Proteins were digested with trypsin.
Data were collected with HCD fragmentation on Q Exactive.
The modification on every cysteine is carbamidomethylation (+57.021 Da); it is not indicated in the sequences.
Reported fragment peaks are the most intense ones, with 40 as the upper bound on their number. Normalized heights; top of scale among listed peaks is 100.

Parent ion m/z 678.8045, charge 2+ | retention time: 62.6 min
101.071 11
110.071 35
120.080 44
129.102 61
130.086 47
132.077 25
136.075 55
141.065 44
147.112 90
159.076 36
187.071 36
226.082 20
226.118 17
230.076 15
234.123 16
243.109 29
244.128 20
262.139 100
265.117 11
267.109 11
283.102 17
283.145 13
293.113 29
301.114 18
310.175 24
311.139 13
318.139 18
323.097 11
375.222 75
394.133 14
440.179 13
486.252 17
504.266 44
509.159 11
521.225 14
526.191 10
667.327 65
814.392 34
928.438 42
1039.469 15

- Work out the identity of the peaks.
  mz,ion
101.071,Q immonium
120.080,F immonium
129.102,y1-H2O
130.086,y1-NH3
136.075,Y immonium
147.112,y1
159.076,a2
187.071,b2
230.076,internal-DN
243.109,internal-NQ
244.128,y2-H2O
262.139,y2
265.117,internal-YE-CO
283.102,b3-H2O
283.145,internal-FY-CO
293.113,internal-YE
301.114,b3
311.139,internal-FY
375.222,y3
440.179,internal-FYE
486.252,y4-H2O
504.266,y4
521.225,internal-YELD
526.191,b5-NH3
667.327,y5
814.392,y6
928.438,y7
1039.469,y8-NH3

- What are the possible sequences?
  - ADNQNFYELDK | 0.99

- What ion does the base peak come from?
  Ion y2 is the peak at m/z 262.139: the last 2 residues (DK), charge 1+.

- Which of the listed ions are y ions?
  y1, y2, y3, y4, y5, y6 and y7.